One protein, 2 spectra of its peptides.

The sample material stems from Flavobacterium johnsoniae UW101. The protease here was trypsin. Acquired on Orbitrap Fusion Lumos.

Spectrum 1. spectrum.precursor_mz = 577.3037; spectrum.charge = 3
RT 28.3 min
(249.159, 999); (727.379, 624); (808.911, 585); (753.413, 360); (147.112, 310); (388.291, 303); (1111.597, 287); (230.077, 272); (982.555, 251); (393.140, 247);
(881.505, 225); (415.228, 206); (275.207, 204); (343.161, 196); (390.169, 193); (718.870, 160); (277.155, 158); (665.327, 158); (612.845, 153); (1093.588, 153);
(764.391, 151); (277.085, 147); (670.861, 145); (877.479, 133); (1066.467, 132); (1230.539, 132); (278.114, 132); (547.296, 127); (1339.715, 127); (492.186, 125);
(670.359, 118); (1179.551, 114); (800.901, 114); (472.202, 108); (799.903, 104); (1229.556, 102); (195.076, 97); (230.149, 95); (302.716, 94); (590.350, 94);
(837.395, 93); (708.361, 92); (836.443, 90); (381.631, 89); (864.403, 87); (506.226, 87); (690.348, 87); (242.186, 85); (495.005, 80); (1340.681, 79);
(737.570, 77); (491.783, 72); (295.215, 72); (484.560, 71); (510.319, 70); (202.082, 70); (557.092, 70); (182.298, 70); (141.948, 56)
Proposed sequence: IYNDLETKYSDLKK
ID confidence: 0.99
Peak assignments: y1 147.112, y2 275.207, y3 388.291, y5 590.350, y6 753.413, y7 881.505, y8 982.555, y8²⁺ 491.783, y9 1111.597, y10²⁺ 612.845, y11 1339.715, y11²⁺ 670.359, y12²⁺ 727.379, y13²⁺ 808.911, b2 277.155, b4 506.226, y9-H2O 1093.588, y9-H2O²⁺ 547.296, y12-NH3²⁺ 718.870, y13-H2O²⁺ 799.903, a2 249.159, internal ND-CO 202.082, internal ND 230.077, internal TK 230.149, internal LK 242.186, internal YN 278.114, internal NDL 343.161, internal YND 393.140, internal NDLE 472.202, y11²⁺ iso1 670.861
Probably co-isolated: M(+15.99)ELVSYPNGK/2 at m/z 577.28, with b2 277.085, b3 390.169, y4 415.228, y6 665.327, y7 764.391, y8 877.479

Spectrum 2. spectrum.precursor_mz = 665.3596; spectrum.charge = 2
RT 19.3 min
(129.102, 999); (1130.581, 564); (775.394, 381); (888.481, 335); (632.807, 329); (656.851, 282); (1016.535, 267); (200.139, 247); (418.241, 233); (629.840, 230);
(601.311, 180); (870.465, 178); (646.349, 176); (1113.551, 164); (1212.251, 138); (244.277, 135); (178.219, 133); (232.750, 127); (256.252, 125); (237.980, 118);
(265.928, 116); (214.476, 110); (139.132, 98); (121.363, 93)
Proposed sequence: AKNQLELDRDK
ID confidence: 0.99
Peak assignments: y3 418.241, y5 646.349, y6 775.394, y7 888.481, y8 1016.535, y9 1130.581, y10²⁺ 629.840, b2 200.139, y1-H2O 129.102, y7-H2O 870.465, y9-NH3 1113.551, precursor-NH3²⁺ 656.851

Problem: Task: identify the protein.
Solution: OmpA/MotB domain protein (Fjoh_0831, A5FLP9).

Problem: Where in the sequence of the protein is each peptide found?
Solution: IYNDLETKYSDLKK (24-37), AKNQLELDRDK (52-62).

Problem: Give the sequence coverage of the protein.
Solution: 25 of 314 amino acid residues (8%).